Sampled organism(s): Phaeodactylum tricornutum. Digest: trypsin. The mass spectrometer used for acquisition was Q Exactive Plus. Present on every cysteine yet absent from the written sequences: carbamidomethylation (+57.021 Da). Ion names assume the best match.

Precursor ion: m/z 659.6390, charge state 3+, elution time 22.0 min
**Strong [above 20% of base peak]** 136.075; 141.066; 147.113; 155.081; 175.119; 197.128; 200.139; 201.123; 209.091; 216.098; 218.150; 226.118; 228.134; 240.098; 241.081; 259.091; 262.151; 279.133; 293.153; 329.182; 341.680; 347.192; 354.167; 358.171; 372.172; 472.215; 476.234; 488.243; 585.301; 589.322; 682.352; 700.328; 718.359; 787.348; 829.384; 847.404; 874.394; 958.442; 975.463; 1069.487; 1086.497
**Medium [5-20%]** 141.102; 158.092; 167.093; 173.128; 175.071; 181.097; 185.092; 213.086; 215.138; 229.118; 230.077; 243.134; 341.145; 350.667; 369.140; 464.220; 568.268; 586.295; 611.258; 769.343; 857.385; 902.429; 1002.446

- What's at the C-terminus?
  Lysine [K].

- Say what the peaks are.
  147.113: y1 | 218.150: y2 | 347.192: y3 | 476.234: y4 | 589.322: y5 | 718.359: y6 | 847.404: y7 | 975.463: y8 | 358.171: b3 | 472.215: b4 | 585.301: b5 | 293.153: b5^2+ | 700.328: b6 | 350.667: b6^2+ | 787.348: b7 | 874.394: b8 | 1002.446: b9 | 200.139: y2-H2O | 201.123: y2-NH3 | 329.182: y3-H2O | 829.384: y7-H2O | 958.442: y8-NH3 | 1086.497: y9-NH3 | 226.118: b2-NH3 | 341.145: b3-NH3 | 568.268: b5-NH3 | 769.343: b7-H2O | 175.071: internal SS | 215.138: internal EL-CO | 216.098: internal SQ | 228.134: internal NL | 229.118: internal LD | 230.077: internal DN | 241.081: internal EE-H2O | 243.134: internal EL | 259.091: internal EE

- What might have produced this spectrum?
  1. NKDNLDSSQQEELEEAK (prob. 0.99)

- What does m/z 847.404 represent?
  For m/z 847.404, the assignment is y7: the last 7 residues (EELEEAK), charge 1+.

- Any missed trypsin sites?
  1 (after K2).

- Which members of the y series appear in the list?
  y1, y2, y3, y4, y5, y6, y7 and y8.